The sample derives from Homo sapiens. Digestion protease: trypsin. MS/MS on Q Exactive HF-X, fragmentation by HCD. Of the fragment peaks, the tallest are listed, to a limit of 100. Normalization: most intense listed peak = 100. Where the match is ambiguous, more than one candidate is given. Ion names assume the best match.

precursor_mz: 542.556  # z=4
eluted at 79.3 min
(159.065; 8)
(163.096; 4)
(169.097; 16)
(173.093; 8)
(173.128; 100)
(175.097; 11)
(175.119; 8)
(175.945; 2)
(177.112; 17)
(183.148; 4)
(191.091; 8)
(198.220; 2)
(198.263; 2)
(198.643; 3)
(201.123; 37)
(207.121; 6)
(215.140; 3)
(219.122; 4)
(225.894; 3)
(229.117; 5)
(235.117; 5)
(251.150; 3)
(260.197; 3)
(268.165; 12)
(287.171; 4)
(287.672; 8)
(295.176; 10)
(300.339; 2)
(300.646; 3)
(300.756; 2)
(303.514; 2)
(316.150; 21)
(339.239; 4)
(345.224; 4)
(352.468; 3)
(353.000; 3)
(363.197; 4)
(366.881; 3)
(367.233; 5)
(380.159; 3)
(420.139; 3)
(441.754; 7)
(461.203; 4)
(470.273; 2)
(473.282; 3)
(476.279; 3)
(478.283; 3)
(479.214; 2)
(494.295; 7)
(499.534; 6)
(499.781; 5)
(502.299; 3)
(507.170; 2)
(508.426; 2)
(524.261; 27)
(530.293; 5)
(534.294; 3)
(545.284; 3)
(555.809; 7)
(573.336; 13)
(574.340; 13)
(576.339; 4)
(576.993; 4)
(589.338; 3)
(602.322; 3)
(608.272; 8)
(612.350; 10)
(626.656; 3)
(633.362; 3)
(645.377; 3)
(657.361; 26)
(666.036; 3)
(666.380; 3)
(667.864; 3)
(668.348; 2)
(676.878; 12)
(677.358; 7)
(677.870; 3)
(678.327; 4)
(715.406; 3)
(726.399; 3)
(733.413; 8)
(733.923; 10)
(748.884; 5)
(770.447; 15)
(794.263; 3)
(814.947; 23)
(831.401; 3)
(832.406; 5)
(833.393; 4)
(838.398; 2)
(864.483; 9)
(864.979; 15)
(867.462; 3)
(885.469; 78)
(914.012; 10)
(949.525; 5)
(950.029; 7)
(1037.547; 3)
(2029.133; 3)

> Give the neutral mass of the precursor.
Using (m/z − 1.00728) × 4, the mass is 2166.195 Da.

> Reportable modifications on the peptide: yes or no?
No, there is none to report.

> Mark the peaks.
- 175.119: y1 +R
- 345.224: y3 +LG
- 589.338: y5 +PF
- 295.176: y5²⁺
- 726.399: y6 +H
- 441.754: y7²⁺ +R
- 555.809: y9²⁺ +LD
- 612.350: y10²⁺ +I
- 676.878: y11²⁺ +E
- 733.413: y12²⁺ +I
- 814.947: y13²⁺ +Y
- 864.483: y14²⁺ +V
- 914.012: y15²⁺ +V
- 949.525: y16²⁺ +A
- 633.362: y16³⁺
- 499.534: y17⁴⁺ +P
- 173.093: b2 +TA
- 667.864: y11-H2O²⁺
- 499.781: y17⁴⁺ M+1
- 864.979: y14²⁺ M+1
- 950.029: y16²⁺ M+1

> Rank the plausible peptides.
TAPAVVYIEILDRHPFLGR
Confidence: confident, 99%
Other contenders: none